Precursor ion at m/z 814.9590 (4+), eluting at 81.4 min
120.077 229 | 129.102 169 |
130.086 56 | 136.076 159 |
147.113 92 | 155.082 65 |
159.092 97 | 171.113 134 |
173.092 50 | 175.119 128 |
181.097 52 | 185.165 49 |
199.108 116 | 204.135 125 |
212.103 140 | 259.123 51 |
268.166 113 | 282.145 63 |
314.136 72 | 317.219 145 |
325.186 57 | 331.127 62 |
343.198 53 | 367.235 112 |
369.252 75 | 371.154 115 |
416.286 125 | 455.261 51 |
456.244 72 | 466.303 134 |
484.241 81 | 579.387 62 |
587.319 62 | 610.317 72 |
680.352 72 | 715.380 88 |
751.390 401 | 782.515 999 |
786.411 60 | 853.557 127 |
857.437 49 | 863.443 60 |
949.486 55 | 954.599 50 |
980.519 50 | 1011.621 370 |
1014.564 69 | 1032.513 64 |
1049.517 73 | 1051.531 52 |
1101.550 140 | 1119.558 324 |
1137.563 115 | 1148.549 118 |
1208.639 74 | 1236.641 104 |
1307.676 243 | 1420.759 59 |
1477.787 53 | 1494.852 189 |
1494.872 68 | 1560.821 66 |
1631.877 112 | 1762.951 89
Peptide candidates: {"YRFGGVAPTTSVALGTALPTDGIGTAPGLVVIGK": "firm"}
Mods: none
Chemical formula: C148H242N38O44
Theoretical neutral mass: 3255.7867 Da
Bonds covered: 17 of 33
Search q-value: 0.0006
From protein: IPTL-CTERM protein sorting domain-containing protein (MELA_00855, A0A564ZIL9)
Location: 172-205
Species: Candidatus Methylomirabilis
Observed mass: 3255.807 Da
Marked peaks:
  129.102 y1-H2O
  130.086 y1-NH3
  136.076 immonium Y
  147.113 y1
  155.082 internal-PG
  171.113 internal-VA
  173.092 internal-TA
  181.097 internal-PT-H2O
  199.108 internal-PT
  204.135 y2
  268.166 internal-VAP
  314.136 internal-PTD
  317.219 y3
  325.186 internal-GVAP
  343.198 internal-ALGT
  367.235 internal-PGLV
  369.252 internal-GLVV
  371.154 internal-PTDG
  416.286 y4
  466.303 internal-PGLVV
  484.241 internal-PTDGI
  579.387 internal-PGLVVI
  680.352 b6
  751.390 b7
  782.515 y8
  853.557 y9
  949.486 b9
  954.599 y10
  1011.621 y11
  1119.558 b11-H2O
  1137.563 b11
  1208.639 a12
  1236.641 b12
  1307.676 b13
  1420.759 b14
  1477.787 b15
  1494.852 y16
  1560.821 b16-H2O
  1762.951 b18

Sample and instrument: Species: Candidatus Methylomirabilis lanthanidiphila. SDS-boiled, ultracentrifuged S-layer enrichment; urea denaturation, DTT/iodoacetamide, trypsin or chymotrypsin digestion, Oasis HLB desalting; nanoLC C18 gradient, Q Exactive Plus, Top10 DDA. Digest: trypsin.